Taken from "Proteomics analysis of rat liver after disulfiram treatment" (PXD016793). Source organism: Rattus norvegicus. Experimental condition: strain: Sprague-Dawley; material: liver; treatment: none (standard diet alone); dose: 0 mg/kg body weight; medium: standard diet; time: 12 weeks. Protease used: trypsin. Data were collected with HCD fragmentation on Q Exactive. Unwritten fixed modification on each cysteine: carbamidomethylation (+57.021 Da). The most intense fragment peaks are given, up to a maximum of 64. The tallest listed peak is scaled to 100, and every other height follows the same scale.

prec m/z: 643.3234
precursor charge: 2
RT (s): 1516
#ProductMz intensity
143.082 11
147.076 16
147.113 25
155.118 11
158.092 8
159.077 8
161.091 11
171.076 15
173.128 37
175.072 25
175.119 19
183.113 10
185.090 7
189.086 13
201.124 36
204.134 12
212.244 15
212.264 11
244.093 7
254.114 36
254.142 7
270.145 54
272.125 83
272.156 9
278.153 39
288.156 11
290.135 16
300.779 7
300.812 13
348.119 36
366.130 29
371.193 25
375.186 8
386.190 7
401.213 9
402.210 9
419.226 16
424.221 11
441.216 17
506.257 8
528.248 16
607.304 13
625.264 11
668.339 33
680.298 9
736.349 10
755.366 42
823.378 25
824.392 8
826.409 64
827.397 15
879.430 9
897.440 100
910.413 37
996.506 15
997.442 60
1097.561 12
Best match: STTVAASPSHEAK - firm
Formula: C53H88N16O21; Monoisotopic mass: 1284.6310 Da; Mass error: +1.0 ppm; Species: Rattus norvegicus; Neutral mass: 1284.632 Da; Termini: one end was not made by the enzyme
Assignments:
  147.113 y1
  668.339 y6
  755.366 y7
  826.409 y8
  897.440 y9
  996.506 y10
  1097.561 y11
  189.086 b2
  290.135 b3
  201.124 y2-NH3
  879.430 y9-H2O
  171.076 b2-H2O
  272.125 b3-H2O
  371.193 b4-H2O
  161.091 a2
  143.082 internal AA
  159.077 internal AS
  185.090 internal SP